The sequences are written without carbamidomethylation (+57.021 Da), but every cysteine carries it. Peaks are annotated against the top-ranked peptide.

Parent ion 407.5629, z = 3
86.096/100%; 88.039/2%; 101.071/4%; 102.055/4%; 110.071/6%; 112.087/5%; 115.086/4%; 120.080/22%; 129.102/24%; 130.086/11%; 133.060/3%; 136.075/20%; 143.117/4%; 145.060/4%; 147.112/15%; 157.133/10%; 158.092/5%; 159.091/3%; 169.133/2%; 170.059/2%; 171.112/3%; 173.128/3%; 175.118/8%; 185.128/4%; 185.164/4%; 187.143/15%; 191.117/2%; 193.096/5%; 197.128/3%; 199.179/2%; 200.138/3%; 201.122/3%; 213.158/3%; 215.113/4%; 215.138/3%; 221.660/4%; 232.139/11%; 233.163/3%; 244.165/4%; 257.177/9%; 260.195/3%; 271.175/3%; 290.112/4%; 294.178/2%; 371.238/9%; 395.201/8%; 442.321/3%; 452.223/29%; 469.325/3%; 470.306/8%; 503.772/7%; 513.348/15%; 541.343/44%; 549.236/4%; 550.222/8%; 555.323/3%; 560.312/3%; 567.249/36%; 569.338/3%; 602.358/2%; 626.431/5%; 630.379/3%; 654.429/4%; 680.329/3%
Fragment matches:
ion	m/z
imm L/I	86.096
b5	541.343
y5	567.249
y4	452.223
imm Y	136.075
a5	513.348
a2	187.143
y2	232.139
int(AI-CO)	157.133
b3	371.238
y1	175.118
b4	470.306
y5-NH3	550.222
y3	395.201
y9++	503.772
a6	626.431
imm R-NH3	112.087
y1-NH3	158.092
b6	654.429
y2-NH3	215.113
int(VA-CO)	143.117
int(AI)	185.128
y10++	560.312
b2	215.138
y6	680.329
b5++	271.175
int(VA)	171.112
b2-H2O	197.128
Best match: TIRVAIN[Deamidated]GYGR
Estimated confidence: 0.99
Modified residues: deamidation on N7
Formula: C53H89N17O16
Calculated monoisotopic mass: 1219.6673 Da
Mass error: -0.4 ppm

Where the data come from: Digest: trypsin. Instrument: Q Exactive Plus (fragmentation by HCD).